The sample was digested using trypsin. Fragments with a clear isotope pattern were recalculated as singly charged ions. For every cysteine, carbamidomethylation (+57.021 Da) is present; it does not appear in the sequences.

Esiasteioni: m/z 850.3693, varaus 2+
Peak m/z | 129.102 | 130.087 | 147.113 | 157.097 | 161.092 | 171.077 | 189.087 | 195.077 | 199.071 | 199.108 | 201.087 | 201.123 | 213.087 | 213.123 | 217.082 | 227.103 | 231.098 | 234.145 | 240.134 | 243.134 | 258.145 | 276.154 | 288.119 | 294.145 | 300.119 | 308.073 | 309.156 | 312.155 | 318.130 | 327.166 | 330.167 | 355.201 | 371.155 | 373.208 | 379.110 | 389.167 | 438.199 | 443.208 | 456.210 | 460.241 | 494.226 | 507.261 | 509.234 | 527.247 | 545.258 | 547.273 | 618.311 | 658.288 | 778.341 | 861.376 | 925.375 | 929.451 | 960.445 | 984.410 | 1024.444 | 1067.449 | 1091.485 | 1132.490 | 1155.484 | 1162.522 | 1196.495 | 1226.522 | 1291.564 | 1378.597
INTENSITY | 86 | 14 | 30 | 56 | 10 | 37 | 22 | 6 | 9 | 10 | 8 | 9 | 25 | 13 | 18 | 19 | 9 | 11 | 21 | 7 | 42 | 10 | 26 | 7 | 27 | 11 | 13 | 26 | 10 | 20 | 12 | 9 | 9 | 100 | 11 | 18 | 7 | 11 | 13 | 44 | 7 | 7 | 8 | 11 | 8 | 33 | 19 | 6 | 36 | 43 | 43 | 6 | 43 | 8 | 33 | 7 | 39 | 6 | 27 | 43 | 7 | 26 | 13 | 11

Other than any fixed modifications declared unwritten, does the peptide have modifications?
Yes. The peptide carries the following: oxidation on M9.

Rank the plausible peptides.
GVTSEAMVM(+15.99)CASSPEK
Chance of being right: 0.99
Also possible: n/a

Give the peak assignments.
147.113 is y1 | 276.154 is y2 | 373.208 is y3 | 460.241 is y4 | 547.273 is y5 | 618.311 is y6 | 778.341 is y7 | 925.375 is y8 | 1024.444 is y9 | 1155.484 is y10 | 1226.522 is y11 | 157.097 is b2 | 258.145 is b3 | 545.258 is b6 | 130.087 is y1-NH3 | 355.201 is y3-H2O | 861.376 is y8-CH4SO | 960.445 is y9-CH4SO | 1091.485 is y10-CH4SO | 1162.522 is y11-CH4SO | 1291.564 is y12-CH4SO | 1378.597 is y13-CH4SO | 240.134 is b3-H2O | 327.166 is b4-H2O | 456.210 is b5-H2O | 527.247 is b6-H2O | 658.288 is b7-H2O | 129.102 is a2 | 161.092 is int(TS-CO) | 171.077 is int(TS-H2O) | 189.087 is int(TS) | 199.071 is int(SE-H2O) | 199.108 is int(PE-CO) | 201.087 is int(EA) | 201.123 is int(VT) | 217.082 is int(SE) | 227.103 is int(PE) | 288.119 is int(SEA) | 300.119 is int(TSE-H2O) | 308.073 is int(M(+15.99)C) | 318.130 is int(TSE) | 379.110 is int(M(+15.99)CA) | 389.167 is int(TSEA)

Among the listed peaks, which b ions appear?
b2, b3 and b6.

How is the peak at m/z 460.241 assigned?
The peak at m/z 460.241 is y4: the last 4 residues (SPEK), charge 1+.

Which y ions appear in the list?
y1, y2, y3, y4, y5, y6, y7, y8, y9, y10 and y11.